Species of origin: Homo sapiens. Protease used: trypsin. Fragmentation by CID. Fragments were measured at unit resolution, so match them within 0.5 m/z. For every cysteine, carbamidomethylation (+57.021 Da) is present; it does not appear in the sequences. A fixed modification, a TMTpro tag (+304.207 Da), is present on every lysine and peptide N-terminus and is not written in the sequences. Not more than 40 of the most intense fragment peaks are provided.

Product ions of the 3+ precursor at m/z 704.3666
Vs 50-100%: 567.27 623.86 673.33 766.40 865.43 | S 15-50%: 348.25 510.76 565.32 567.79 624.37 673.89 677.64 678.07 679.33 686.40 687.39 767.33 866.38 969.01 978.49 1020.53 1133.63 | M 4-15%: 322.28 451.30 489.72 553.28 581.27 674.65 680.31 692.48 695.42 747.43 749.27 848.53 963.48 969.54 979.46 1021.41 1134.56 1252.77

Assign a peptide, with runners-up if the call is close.
LAEETDGIIVSNDQFR
How sure: 0.99

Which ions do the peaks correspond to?
b9^2 623.86, y6 766.40, b10^2 673.33, b8^2 567.27, y7 865.43, y5 679.33, b7 1020.53, y8 978.49, b8 1133.63, b7^2 510.76, y7 iso1 866.38, y6 iso1 767.33, y4 565.32, b15^2 969.01, y5 iso1 680.31, y8^2 489.72, b5 848.53, y8 iso1 979.46, b8 iso1 1134.56, b7 iso1 1021.41, b4 or y13^2 747.43, y2 322.28, y6-NH3 749.27, b6 963.48

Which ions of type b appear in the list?
b5, b6, b7, b8, b9, b10 and b15.

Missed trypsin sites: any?
It has none.